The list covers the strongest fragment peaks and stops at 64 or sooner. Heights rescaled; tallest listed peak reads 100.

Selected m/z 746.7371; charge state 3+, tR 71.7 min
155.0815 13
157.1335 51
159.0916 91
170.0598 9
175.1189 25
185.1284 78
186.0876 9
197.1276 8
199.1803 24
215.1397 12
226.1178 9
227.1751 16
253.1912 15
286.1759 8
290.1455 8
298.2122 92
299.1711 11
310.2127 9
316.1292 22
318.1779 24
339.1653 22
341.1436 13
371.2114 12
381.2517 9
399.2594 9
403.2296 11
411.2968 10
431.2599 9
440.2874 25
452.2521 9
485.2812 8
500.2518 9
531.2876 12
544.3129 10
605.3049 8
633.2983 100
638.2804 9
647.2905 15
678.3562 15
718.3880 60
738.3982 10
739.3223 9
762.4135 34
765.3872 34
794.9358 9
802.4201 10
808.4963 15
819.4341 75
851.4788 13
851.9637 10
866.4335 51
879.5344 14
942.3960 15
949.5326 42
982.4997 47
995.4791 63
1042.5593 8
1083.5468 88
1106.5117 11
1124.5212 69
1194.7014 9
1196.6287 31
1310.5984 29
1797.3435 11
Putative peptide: GPADPVLLQAQVQEGFGSLRR (fairly high, 90%)
Mods: none
Chemical formula: C98H160N30O30
Theoretical neutral mass: 2237.1917 Da
Share of listed intensity explained: 13%
Bonds covered: 7 of 20
Taxon: Homo sapiens
Observed mass: 2237.189 Da
Residues the ladder does not order: G1-P2, P5-V6, Q9-R20
Annotation:
155.0815 → b2
175.1189 → y1
226.1178 → b3
341.1436 → b4
452.2521 → y8-H2O²⁺
718.3880 → y6-NH3
738.3982 → y13²⁺
794.9358 → y14²⁺
851.4788 → y15²⁺
949.5326 → y17²⁺
1042.5593 → y19²⁺
Likely co-fragmented peptide: ALLITYGPYAINGK (2+), giving b2 185.1284, b3 298.2122, y3 318.1779, b4 411.2968, y4 431.2599, y7 762.4135, y8 819.4341, y9 982.4997, y10 1083.5468, y11 1196.6287

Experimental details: The sample material stems from Homo sapiens. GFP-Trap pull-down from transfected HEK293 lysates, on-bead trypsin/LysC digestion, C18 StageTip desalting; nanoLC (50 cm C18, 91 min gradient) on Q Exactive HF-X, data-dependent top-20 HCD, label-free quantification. Experimental condition: strain: HEK293; material: cell lysate; extract: GFP-Trap affinity pull-down. enzyme=trypsin. Run on Q Exactive HF-X, fragmented with HCD.